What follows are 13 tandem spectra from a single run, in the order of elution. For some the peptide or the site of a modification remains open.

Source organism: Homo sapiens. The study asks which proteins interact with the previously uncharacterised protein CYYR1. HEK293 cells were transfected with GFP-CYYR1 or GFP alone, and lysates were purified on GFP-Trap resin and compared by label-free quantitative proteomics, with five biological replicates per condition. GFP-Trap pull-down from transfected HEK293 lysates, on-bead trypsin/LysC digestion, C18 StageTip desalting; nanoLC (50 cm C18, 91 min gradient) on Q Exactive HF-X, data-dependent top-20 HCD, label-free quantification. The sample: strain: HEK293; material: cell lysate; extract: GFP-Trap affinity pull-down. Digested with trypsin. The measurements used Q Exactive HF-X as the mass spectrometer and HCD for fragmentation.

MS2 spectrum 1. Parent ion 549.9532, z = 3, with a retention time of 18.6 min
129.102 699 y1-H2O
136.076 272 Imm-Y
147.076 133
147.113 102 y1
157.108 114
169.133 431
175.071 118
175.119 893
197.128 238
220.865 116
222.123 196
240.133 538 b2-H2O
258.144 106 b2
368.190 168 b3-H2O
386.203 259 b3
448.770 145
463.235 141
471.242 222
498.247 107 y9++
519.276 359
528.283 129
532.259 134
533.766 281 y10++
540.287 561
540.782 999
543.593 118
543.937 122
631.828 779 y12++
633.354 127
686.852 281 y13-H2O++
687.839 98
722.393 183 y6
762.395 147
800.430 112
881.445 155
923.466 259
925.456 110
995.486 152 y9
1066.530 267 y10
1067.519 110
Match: EKQPVAGSEGAQYRK - 0.90

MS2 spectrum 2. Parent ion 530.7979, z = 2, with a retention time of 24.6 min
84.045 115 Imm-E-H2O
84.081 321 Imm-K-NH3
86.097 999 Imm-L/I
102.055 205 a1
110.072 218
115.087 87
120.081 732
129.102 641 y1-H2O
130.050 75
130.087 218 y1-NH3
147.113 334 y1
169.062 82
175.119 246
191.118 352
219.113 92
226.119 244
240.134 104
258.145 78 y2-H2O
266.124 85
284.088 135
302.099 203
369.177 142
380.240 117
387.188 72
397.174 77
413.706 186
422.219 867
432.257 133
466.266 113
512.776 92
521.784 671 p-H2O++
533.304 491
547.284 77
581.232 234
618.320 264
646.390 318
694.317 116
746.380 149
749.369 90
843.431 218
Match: EAEKLLTEK - 0.60
Probably co-isolated: EGDLLTKER/2 at m/z 530.78, with y1 175.119, b3 302.099, y3 432.257, y4 533.304, y5 646.390

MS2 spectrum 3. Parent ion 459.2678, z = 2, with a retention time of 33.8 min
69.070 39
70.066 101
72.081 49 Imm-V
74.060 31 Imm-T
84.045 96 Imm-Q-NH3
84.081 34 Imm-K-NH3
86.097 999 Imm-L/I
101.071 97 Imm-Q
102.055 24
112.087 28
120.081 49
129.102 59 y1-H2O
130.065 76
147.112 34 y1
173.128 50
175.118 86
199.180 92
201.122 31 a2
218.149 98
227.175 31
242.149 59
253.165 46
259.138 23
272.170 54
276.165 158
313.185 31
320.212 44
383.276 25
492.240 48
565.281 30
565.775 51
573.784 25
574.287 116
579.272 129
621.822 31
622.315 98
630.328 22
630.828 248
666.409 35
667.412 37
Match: LDTVQTLK - 0.45

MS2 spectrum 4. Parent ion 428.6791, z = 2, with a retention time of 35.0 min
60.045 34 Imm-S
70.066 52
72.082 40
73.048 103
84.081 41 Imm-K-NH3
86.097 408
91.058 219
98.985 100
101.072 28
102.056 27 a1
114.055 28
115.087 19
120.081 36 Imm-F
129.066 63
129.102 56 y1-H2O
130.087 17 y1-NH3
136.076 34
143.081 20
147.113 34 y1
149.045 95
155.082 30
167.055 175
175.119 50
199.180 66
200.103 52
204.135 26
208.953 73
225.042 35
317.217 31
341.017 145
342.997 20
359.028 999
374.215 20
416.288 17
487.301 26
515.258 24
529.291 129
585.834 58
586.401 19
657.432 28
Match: (ac)-SSNECFK - 0.60
Probably co-isolated: AGAAAVVLGK/2 at m/z 428.77, with b2 129.066, b3 200.103, y2 204.135, y3 317.217, y4 416.288, y7 657.432

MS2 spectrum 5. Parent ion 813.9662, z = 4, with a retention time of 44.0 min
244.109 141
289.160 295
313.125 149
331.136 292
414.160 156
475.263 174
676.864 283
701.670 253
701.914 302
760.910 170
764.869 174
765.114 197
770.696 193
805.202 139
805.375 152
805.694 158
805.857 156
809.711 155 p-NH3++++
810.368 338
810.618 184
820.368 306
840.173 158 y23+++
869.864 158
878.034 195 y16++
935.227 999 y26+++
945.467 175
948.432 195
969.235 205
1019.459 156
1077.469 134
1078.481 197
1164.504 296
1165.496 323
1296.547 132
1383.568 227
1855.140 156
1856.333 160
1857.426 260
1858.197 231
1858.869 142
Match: SSSSTPTSPKPLLQSPKPSLAARPVIPQKPR - 0.60

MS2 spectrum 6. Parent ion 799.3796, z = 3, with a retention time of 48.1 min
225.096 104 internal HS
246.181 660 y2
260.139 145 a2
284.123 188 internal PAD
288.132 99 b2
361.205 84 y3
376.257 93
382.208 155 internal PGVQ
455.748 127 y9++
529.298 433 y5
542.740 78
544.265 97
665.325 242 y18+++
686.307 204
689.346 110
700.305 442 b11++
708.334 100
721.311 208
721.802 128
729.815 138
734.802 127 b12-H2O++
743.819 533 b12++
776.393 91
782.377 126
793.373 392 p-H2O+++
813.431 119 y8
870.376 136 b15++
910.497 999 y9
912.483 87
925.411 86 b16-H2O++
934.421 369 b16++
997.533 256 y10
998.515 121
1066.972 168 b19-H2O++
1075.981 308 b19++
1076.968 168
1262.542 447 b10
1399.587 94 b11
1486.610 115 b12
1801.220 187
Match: TWDWRETGTEHSPGVQPADVK - 0.90

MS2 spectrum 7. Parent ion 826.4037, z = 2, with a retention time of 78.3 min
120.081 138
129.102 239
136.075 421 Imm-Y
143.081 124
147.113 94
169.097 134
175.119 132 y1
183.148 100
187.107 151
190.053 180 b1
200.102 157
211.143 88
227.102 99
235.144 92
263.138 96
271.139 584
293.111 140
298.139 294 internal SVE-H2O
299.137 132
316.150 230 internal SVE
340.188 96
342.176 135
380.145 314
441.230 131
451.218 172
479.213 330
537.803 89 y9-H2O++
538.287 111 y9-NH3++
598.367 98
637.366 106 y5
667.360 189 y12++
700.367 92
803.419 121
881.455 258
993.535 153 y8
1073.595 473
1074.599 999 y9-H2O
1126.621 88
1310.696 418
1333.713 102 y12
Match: (ac)-M(ox)EPGSVENLSIVYR - 0.90

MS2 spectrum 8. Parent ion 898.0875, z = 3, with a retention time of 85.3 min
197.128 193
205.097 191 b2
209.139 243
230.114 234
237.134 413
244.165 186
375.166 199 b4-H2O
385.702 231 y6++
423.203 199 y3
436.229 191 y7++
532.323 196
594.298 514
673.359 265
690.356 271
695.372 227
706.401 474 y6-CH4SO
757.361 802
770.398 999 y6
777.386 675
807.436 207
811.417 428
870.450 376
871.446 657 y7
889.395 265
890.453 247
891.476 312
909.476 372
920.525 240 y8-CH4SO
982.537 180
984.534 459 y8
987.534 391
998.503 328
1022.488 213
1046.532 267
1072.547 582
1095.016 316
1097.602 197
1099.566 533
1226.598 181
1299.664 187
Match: FGSTQEYEACFGQFILTPHIM(ox)TR - 0.90

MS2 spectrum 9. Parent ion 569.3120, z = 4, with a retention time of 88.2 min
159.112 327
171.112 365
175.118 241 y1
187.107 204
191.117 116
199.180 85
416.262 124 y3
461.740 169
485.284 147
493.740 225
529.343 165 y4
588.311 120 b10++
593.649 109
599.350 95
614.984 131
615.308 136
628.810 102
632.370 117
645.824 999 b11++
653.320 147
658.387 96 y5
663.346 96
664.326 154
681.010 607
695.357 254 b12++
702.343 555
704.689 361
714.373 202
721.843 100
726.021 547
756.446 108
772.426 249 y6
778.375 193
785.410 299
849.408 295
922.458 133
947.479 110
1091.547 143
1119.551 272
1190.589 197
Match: TRRGDVTFLEDVLNEIQLR - 0.90
Probably co-isolated: VAFDELVREMVHADVELM(ox)R/4 at m/z 569.54, with b2 171.112, y5 663.346, y6 778.375, y7 849.408, b10 1190.589

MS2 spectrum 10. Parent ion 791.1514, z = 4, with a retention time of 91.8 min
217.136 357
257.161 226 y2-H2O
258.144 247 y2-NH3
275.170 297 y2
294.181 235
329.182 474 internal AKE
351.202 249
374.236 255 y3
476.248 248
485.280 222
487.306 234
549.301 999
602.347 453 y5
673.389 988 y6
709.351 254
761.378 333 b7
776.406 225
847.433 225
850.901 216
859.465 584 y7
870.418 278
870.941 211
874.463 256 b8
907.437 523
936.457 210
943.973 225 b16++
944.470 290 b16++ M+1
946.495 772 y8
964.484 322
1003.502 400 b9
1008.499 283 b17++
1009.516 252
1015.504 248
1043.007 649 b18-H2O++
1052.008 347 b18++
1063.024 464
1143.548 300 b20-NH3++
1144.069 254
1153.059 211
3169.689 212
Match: LGAKEDFLEIQNHPFFESLSWADLVQK - 0.90

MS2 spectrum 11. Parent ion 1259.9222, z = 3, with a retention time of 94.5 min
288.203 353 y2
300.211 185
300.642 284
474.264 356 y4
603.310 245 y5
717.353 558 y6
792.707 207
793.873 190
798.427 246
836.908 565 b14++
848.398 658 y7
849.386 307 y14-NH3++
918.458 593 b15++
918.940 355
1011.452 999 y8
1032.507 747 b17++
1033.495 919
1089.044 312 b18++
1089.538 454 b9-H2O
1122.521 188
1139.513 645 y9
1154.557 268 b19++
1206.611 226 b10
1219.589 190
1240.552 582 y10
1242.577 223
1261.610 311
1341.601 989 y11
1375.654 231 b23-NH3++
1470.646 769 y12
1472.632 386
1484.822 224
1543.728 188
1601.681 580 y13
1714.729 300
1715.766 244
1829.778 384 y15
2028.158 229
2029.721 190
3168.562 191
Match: FAEKEELM(ox)LVHSLEYIDLMETTQYMNEGELR - 0.99

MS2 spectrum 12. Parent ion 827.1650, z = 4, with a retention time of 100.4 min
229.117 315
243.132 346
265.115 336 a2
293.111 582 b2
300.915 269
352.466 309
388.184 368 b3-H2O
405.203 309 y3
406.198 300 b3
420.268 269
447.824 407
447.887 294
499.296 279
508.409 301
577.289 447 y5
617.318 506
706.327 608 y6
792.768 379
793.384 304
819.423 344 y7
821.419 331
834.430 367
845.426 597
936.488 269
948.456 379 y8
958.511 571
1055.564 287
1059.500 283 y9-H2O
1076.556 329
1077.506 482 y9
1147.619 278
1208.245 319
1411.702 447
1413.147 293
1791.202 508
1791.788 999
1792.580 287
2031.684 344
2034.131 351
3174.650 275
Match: EYLVSLINAHSLDPATLYEVEELETATER - 0.90

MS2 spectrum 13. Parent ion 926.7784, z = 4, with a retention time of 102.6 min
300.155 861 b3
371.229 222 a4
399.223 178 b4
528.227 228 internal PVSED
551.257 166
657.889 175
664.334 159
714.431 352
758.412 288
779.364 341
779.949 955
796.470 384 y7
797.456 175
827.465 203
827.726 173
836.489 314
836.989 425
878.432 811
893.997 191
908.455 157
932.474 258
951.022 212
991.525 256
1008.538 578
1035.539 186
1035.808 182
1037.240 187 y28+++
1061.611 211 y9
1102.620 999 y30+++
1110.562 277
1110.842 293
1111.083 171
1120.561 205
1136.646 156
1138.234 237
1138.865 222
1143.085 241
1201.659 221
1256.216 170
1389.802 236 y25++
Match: EGLVPVSEDPVAIKIAELLENVTLIHKPVSLQPR - 0.60